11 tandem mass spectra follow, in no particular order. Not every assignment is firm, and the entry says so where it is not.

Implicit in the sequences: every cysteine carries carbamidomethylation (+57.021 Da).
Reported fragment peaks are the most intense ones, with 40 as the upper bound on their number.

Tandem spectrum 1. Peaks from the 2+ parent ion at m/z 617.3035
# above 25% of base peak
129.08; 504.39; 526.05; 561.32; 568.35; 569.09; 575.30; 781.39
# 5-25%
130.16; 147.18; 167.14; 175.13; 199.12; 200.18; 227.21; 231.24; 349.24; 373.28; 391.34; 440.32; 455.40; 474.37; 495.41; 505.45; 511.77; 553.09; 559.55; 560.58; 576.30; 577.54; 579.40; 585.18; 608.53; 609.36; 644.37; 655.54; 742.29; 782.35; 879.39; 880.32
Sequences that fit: {"ILKHS[+79.9663]PESSR": "98%"}
Mods: phosphorylation on S5
Share of listed intensity explained: 58%
Peak assignments: {"175.13": "y1", "199.12": "a2", "227.21": "b2", "349.24": "y3", "391.34": "y7-H3PO4(2+)", "440.32": "y7(2+)", "455.40": "y8-H3PO4(2+)", "474.37": "b4-H2O", "495.41": "y8-H2O(2+)", "504.39": "y8(2+)", "511.77": "y9-H3PO4(2+)", "561.32": "b5-H3PO4", "568.35": "p-H3PO4(2+)", "575.30": "y5", "576.30": "y5 iso1", "608.53": "p-H2O(2+)", "644.37": "y6-H3PO4", "742.29": "y6", "781.39": "y7-H3PO4", "782.35": "y7-H3PO4 iso1", "879.39": "y7", "880.32": "y7 iso1"}

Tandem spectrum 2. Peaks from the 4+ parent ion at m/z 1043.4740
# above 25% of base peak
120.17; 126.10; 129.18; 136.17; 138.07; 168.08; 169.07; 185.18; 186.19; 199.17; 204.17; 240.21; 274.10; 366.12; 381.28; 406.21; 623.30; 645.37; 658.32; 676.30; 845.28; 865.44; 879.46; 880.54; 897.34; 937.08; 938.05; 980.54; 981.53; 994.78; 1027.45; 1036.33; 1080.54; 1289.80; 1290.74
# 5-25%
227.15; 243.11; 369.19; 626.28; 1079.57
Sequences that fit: unidentified

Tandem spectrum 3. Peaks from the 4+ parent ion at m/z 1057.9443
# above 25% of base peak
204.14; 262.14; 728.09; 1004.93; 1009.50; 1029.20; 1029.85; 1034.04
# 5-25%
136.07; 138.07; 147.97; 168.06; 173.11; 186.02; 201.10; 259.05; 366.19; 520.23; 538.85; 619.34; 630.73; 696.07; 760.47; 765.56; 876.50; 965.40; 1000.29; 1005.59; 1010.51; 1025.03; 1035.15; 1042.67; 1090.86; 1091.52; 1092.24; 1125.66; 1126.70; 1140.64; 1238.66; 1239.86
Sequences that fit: not identified

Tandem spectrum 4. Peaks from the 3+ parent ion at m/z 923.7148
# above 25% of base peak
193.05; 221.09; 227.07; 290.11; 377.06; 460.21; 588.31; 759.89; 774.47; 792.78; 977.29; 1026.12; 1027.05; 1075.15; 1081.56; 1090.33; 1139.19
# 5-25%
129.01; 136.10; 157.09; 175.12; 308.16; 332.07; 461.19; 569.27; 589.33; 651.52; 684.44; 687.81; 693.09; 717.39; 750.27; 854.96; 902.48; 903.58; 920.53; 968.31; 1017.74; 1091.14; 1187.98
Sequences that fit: {"GYSSPEPDIQDSS[+79.9663]GS[+79.9663]EAQSVKPSTR": "35%", "GYSSPEPDIQDS[+79.9663]SGS[+79.9663]EAQSVKPSTR": "30%", "GYSSPEPDIQDS[+79.9663]S[+79.9663]GSEAQSVKPSTR": "20%"}
Peak assignments under the best match: {"136.10": "immonium Y", "157.09": "y1-H2O", "175.12": "y1", "193.05": "a2", "221.09": "b2", "290.11": "b3-H2O", "308.16": "b3", "377.06": "b4-H2O", "460.21": "y4", "461.19": "y4 iso1", "588.31": "y5", "774.47": "y7", "792.78": "y21(3+)", "902.48": "y8", "903.58": "y16-H2O(2+)", "1026.12": "y19-H3PO4(2+) or y18(2+)", "1075.15": "y19(2+)", "1139.19": "y21-H3PO4(2+) or y20(2+)", "1187.98": "y21(2+)"}

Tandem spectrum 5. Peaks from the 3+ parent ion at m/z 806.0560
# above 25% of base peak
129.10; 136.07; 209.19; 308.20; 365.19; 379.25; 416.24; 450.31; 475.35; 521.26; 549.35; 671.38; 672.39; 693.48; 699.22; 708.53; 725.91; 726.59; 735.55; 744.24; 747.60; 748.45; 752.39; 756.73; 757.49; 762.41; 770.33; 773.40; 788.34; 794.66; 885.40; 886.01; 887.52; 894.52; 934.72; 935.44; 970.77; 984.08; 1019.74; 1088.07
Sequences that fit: no confident match

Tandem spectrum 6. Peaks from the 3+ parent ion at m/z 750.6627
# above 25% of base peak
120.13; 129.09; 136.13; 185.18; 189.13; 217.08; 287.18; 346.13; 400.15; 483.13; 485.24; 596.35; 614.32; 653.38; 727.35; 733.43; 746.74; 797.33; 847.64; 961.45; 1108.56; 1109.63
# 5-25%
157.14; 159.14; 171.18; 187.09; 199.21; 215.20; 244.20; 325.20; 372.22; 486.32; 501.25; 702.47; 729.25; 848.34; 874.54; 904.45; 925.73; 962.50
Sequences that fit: {"SEEITTGS[+79.9663]AWFSFLESHNK": "60%", "SEEITT[+79.9663]GSAWFSFLESHNK": "25%", "SEEIT[+79.9663]TGSAWFSFLESHNK": "10%"}
Peak assignments under the best match: {"120.13": "immonium F", "129.09": "y1-H2O", "159.14": "immonium W", "189.13": "a2", "217.08": "b2", "244.20": "y2-NH3", "346.13": "b3", "485.24": "y4", "596.35": "b11-H3PO4(2+) or y5-H2O", "614.32": "y5", "727.35": "y6", "847.64": "y15-H3PO4(2+)", "874.54": "y7 or b15-H2O(2+)", "961.45": "y8", "962.50": "y8 iso1", "1108.56": "y9", "1109.63": "y9 iso1"}

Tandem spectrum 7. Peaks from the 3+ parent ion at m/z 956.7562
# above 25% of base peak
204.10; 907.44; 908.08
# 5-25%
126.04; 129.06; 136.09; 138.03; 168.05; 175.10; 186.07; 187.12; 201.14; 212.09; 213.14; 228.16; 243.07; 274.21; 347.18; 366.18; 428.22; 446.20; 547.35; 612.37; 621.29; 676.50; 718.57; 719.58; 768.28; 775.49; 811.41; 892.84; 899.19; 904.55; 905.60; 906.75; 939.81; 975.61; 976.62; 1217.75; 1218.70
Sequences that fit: unidentified

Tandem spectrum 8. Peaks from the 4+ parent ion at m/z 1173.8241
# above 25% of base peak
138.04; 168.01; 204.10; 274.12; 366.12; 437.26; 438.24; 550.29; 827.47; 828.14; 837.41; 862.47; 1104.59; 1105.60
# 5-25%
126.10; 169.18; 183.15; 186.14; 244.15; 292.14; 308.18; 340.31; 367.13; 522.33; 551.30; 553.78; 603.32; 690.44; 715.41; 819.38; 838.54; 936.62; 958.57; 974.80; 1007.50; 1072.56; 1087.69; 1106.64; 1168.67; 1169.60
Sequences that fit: none found

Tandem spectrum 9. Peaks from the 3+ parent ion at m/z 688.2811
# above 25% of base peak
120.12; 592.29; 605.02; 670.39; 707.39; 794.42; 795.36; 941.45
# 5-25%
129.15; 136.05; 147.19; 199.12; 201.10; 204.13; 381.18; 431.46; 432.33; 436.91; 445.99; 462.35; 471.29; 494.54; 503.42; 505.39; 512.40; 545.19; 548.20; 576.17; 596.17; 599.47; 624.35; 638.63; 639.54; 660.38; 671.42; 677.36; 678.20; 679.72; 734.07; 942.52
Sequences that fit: {"ESS[+79.9663]PLYS[+79.9663]PTFSDSTSAVK": "50%", "ES[+79.9663]SPLYS[+79.9663]PTFSDSTSAVK": "20%", "ES[+79.9663]S[+79.9663]PLYSPTFSDSTSAVK": "10%"}
Peak assignments under the best match: {"120.12": "immonium F", "129.15": "y1-H2O", "136.05": "immonium Y", "147.19": "y1", "199.12": "b2-H2O", "462.35": "y9-H2O(2+) or b8-H3PO4(2+)", "471.29": "y9(2+)", "505.39": "y5", "576.17": "b5-H2O", "592.29": "y6", "605.02": "y12-H3PO4(2+)", "707.39": "y7", "794.42": "y8", "795.36": "y8 iso1", "941.45": "y9", "942.52": "y9 iso1"}

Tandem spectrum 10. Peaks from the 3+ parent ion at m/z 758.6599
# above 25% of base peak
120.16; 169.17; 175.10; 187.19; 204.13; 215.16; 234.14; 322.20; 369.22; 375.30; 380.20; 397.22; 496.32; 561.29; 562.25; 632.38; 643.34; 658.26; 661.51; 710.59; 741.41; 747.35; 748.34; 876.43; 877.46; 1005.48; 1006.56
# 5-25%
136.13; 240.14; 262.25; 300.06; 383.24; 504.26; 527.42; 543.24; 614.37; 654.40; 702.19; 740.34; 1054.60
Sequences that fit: {"VDDS[+79.9663]TGTVISDVEEDAGELSR": "40%", "VDDST[+79.9663]GTVISDVEEDAGELSR": "25%", "VDDSTGTVIS[+79.9663]DVEEDAGELSR": "15%", "VDDSTGT[+79.9663]VISDVEEDAGELSR": "15%"}
Peak assignments under the best match: {"175.10": "y1", "187.19": "a2", "215.16": "b2", "262.25": "y2", "375.30": "y3", "504.26": "y4", "543.24": "y5-H2O", "561.29": "y5", "562.25": "y5 iso1", "614.37": "y6-H2O", "632.38": "y6", "658.26": "b7-H3PO4", "710.59": "y13(2+)", "747.35": "y7", "748.34": "y7 iso1", "876.43": "y8", "877.46": "y8 iso1", "1005.48": "y9", "1006.56": "y9 iso1"}

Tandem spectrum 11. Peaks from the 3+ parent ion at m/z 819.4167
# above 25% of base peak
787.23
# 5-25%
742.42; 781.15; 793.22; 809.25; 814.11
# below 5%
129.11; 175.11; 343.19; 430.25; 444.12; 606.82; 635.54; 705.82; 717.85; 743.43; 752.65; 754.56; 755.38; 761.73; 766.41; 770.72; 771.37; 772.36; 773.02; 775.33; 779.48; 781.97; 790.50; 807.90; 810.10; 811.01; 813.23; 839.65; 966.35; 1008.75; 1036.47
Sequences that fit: not identified

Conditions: The sample derives from Homo sapiens. Analysis was carried out on Orbitrap Fusion Lumos. Expect fragment mass errors of up to 0.5 m/z.